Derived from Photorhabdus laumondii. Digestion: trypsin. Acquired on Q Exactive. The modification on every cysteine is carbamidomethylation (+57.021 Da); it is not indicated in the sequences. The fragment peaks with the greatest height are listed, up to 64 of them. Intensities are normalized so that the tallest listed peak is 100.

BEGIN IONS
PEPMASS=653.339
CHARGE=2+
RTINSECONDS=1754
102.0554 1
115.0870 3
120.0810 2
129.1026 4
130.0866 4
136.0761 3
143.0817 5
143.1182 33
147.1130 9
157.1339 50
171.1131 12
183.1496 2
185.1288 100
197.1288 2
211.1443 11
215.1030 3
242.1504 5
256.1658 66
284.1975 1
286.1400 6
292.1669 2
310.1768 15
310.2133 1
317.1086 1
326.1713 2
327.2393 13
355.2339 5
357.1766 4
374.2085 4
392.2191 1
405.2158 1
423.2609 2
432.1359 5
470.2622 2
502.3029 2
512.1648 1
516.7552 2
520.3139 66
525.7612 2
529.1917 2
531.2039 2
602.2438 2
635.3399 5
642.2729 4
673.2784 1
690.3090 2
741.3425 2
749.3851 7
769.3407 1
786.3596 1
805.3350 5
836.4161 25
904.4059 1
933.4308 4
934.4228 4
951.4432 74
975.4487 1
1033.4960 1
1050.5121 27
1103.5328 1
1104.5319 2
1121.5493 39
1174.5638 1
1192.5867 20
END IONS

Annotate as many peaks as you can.
y1 = 147.1130 | y2 = 310.1768 | y3 = 423.2609 | y4 = 520.3139 | y5 = 635.3399 | y6 = 749.3851 | y7 = 836.4161 | y8 = 951.4432 | y9 = 1050.5121 | y9^2 = 525.7612 | y10 = 1121.5493 | y11 = 1192.5867 | b2 = 185.1288 | b3 = 256.1658 | b4 = 355.2339 | b5 = 470.2622 | b8 = 786.3596 | y1-H2O = 129.1026 | y1-NH3 = 130.0866 | y2-H2O = 292.1669 | y4-H2O = 502.3029 | y8-H2O = 933.4308 | y8-NH3 = 934.4228 | y9-H2O^2 = 516.7552 | y10-H2O = 1103.5328 | y10-NH3 = 1104.5319 | b8-NH3 = 769.3407 | a2 = 157.1339 | a4 = 327.2393 | int(AA-CO) = 115.0870 | int(AA) = 143.0817 | int(AV-CO) = 143.1182 | int(AV) = 171.1131 | int(PL-CO) = 183.1496 | int(PL) = 211.1443 | int(VD) = 215.1030 | int(AAV) = 242.1504 | int(AVD) = 286.1400 | int(DSN) = 317.1086 | int(DPL) = 326.1713 | int(AAVD) = 357.1766 | int(PLY) = 374.2085 | int(DSND) = 432.1359 | imm(Y) = 136.0761

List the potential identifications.
IAAVDSNDPLYK
Match confidence: 0.99

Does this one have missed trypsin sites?
None.